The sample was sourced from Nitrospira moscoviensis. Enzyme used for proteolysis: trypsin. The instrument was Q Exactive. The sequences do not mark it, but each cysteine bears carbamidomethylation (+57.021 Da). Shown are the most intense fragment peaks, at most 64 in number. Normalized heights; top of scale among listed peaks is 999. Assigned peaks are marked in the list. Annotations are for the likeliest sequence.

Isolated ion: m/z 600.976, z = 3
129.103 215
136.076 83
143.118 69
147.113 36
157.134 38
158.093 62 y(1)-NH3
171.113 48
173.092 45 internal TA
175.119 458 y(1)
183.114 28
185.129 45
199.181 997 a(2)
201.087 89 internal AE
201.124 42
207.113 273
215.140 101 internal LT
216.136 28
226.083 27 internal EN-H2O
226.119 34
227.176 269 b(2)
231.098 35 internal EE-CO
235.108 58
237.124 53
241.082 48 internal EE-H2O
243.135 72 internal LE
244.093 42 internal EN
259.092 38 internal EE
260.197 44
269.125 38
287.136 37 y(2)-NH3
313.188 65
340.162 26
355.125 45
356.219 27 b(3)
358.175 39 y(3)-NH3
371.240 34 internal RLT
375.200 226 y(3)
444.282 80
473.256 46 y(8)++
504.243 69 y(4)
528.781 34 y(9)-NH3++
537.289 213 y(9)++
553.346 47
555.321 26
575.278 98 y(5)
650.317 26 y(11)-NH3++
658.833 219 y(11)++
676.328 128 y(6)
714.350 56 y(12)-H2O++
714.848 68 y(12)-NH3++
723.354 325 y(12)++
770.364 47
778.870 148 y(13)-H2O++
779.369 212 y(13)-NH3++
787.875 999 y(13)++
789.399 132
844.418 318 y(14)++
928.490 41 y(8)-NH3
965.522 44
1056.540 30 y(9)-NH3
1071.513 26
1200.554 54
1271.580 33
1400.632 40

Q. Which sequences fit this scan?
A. {"LLEENEQRLTAEAER": 0.99}

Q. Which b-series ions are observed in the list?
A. b2 and b3.

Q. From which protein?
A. ATP synthase subunit b (atpF, A0A0K2GI75), residues 92 to 106.

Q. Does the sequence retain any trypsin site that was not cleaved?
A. 1, after R8.

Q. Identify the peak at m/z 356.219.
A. m/z 356.219 corresponds to b(3), i.e. the first 3 residues (LLE), charge 1+.